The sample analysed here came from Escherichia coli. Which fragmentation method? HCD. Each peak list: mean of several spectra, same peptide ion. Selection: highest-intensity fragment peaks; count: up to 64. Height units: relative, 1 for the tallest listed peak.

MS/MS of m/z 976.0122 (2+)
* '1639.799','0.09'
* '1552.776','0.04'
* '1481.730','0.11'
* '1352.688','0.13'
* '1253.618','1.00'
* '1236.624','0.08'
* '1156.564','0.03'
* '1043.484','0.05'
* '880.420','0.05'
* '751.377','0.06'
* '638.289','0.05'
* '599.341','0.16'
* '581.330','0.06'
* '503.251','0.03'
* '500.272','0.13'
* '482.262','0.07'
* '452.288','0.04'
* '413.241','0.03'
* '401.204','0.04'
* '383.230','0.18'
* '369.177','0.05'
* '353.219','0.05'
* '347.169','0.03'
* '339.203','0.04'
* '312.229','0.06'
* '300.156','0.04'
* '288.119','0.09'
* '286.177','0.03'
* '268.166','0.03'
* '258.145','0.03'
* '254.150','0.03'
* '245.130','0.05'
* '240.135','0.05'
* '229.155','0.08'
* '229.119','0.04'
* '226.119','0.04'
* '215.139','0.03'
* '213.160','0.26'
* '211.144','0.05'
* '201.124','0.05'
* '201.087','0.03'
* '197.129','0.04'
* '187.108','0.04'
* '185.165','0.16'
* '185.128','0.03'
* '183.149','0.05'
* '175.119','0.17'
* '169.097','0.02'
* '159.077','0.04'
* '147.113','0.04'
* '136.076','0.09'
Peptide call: LVVSAEVPLYEIYQGDR (prob. 99%)
Calculated mass: 1950.0098 Da
Matched intensity: 77%
Protein match: Cell division protein ZapE (zapE, P64612)
Residues: 331-347
Identified fragments:
175.12 y1
347.17 y3
638.29 y5
751.38 y6
880.42 y7
1043.48 y8
1156.56 y9
1253.62 y10
1352.69 y11
1481.73 y12
1552.78 y13
1639.80 y14
213.16 b2
312.23 b3
599.34 b6
452.29 b5-H2O
581.33 b6-H2O
185.17 a2
159.08 internal-SA
169.10 internal-VS-H2O
183.15 internal-PL-CO
187.11 internal-VS
197.13 internal-VP
201.09 internal-AE
201.12 internal-EV-CO
211.14 internal-PL
229.12 internal-EV
240.14 internal-VSA-H2O
258.15 internal-VSA
268.17 internal-VVS-H2O
286.18 internal-VVS
288.12 internal-SAE
300.16 internal-AEV
503.25 internal-PLYE
136.08 imm Y